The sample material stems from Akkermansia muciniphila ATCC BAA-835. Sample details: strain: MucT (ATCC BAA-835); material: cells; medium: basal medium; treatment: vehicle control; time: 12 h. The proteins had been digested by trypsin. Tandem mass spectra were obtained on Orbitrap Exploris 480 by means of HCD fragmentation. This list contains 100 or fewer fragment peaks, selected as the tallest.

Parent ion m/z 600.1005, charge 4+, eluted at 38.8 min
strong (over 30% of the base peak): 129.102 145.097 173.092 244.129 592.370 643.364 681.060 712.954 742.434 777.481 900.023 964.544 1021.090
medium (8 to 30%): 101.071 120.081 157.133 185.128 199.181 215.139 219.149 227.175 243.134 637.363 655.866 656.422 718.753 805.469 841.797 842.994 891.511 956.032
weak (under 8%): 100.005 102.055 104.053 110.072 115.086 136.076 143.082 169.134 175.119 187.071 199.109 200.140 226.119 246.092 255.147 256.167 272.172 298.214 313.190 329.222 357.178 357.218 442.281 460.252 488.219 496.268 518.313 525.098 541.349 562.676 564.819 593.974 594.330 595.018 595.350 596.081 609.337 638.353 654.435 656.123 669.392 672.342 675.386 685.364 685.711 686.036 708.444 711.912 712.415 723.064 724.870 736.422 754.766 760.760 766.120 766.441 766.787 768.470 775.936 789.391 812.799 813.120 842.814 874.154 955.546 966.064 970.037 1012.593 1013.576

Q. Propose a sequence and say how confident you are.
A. TAALLENMELKPYRILVAVPR - very high

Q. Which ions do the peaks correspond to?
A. {"175.119": "y1", "272.172": "y2", "442.281": "y4", "541.349": "y5", "654.435": "y6", "592.370": "y10++", "656.422": "y11++", "712.954": "y12++", "777.481": "y13++", "842.994": "y14++", "900.023": "y15++", "964.544": "y16++", "643.364": "y16+++", "1021.090": "y17++", "681.060": "y17+++", "718.753": "y18+++", "742.434": "y19+++", "766.120": "y20+++", "173.092": "b2", "244.129": "b3", "357.218": "b4", "255.147": "y2-NH3", "768.470": "y13-H2O++", "891.511": "y15-NH3++", "955.546": "y16-H2O++", "956.032": "y16-NH3++", "226.119": "b3-H2O", "970.037": "b17-NH3++", "145.097": "a2", "329.222": "a4", "115.086": "internal AA-CO", "143.082": "internal AA", "157.133": "internal AL-CO", "185.128": "internal AL", "199.181": "internal LL-CO", "215.139": "internal LE-CO", "227.175": "internal LL", "243.134": "internal LE", "246.092": "internal NM", "256.167": "internal AAL", "298.214": "internal ALL", "357.178": "internal LEN", "488.219": "internal LENM", "102.055": "immonium E", "104.053": "immonium M", "136.076": "immonium Y"}

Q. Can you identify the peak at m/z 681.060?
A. Ion y17+++ is the peak at m/z 681.060: the last 17 residues (LENMELKPYRILVAVPR), charge 3+.

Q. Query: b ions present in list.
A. b2, b3 and b4.

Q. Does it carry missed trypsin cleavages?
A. No cut occurred after R14, so the count is 1.